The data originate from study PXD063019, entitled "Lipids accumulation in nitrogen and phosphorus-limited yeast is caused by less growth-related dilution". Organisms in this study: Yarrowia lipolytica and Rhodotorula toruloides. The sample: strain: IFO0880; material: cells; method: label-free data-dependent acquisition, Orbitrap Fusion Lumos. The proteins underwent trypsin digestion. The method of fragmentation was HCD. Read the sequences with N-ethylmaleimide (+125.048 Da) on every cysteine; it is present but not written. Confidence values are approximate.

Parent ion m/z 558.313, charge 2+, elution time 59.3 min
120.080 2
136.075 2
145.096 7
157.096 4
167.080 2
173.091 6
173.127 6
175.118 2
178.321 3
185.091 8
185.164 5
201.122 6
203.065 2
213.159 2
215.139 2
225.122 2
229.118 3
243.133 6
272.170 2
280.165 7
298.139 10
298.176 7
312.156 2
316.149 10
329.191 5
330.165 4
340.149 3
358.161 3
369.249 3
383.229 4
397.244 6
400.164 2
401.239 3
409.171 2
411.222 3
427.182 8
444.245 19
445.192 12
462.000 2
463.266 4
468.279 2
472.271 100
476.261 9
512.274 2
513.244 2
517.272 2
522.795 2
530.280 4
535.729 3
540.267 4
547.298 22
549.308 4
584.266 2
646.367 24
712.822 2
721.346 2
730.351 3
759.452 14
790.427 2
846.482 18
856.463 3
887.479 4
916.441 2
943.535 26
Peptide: ATPSLVAFGPR, probability 99%
Order taken from the database: none
Ions assigned:
y9^2+ 472.271
y9 943.535
y6 646.367
y5 547.298
y8 846.482
y7 759.452
y4 476.261
int PS 185.091
a2 145.096
int PSL-H2O 280.165
int PSL 298.176
int SL-CO 173.127
int SL 201.122
b2 173.091
int PSLV 397.244
y3 329.191
int LV-CO 185.164
prec-H2O^2+ 549.308
int PS-CO 157.096
y9-H2O^2+ 463.266
y1 175.118
y10^2+ 522.795
int PSLVA 468.279
immonium F 120.080
int PS-H2O 167.080
int LV 213.159
y2 272.170